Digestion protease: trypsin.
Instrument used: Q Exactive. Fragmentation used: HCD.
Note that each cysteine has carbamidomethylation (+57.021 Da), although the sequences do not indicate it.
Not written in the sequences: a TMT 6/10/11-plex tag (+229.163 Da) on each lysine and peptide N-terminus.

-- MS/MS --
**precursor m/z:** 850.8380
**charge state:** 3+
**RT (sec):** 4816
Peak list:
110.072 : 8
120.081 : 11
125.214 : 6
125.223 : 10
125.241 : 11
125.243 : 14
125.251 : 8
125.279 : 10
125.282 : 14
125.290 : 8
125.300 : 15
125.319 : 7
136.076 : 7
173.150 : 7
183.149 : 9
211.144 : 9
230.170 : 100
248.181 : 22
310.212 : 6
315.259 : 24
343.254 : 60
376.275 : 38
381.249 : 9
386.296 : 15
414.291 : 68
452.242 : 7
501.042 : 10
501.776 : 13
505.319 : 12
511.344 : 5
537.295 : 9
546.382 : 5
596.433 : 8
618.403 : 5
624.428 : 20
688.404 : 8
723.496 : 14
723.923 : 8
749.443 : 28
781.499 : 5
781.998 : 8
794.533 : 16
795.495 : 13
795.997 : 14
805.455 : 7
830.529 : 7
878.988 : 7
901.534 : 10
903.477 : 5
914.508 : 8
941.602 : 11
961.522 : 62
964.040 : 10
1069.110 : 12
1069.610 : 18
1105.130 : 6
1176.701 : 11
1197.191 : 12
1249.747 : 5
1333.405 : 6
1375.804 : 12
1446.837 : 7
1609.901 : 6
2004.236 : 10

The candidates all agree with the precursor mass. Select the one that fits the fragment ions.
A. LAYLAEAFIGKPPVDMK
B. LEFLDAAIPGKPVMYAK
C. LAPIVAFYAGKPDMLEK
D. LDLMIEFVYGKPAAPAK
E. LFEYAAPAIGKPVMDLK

Option C. b and y ions that find a matching peak: 4 for A, 2 for B, 24 for C, 2 for D and 2 for E.

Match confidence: near certain
Labelled peaks:
m/z 376.275: y1
m/z 505.319: y2
m/z 618.403: y3
m/z 749.443: y4
m/z 961.522: y6
m/z 1375.804: y8
m/z 688.404: y8++
m/z 1446.837: y9
m/z 723.923: y9++
m/z 1609.901: y10
m/z 805.455: y10++
m/z 878.988: y11++
m/z 914.508: y12++
m/z 964.040: y13++
m/z 1069.110: y15++
m/z 343.254: b1
m/z 414.291: b2
m/z 511.344: b3
m/z 624.428: b4
m/z 723.496: b5
m/z 794.533: b6
m/z 941.602: b7
m/z 795.495: b11++
m/z 901.534: b13++
m/z 315.259: a1
m/z 386.296: a2
m/z 596.433: a4
m/z 183.149: int. PI-CO
m/z 211.144: int. PI
m/z 310.212: int. PIV
m/z 381.249: int. APIV
m/z 120.081: immonium F
m/z 136.076: immonium Y
m/z 230.170: intact tag
m/z 795.997: b11++ iso1
m/z 1069.610: y15++ iso1